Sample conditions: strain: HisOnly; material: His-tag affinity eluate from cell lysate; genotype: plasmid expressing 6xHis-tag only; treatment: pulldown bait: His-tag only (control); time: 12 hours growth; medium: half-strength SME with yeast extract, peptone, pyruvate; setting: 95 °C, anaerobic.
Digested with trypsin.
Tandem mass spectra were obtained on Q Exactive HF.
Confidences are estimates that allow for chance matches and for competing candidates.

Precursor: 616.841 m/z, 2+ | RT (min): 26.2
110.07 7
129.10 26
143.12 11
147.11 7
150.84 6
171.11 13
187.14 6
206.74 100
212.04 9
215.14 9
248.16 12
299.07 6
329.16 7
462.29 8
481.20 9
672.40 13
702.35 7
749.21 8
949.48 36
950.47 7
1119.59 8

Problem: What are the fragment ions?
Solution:
147.11 y1
248.16 y2
462.29 y4
949.48 y8
1119.59 y10
171.11 b2
129.10 y1-18
143.12 a2

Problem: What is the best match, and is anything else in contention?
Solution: LGLTEEQTITK (99%)

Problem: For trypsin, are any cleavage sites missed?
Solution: Zero missed sites.

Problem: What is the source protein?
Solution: ASCH domain-containing protein (PF1155, Q8U1Q0), residues 55 to 65.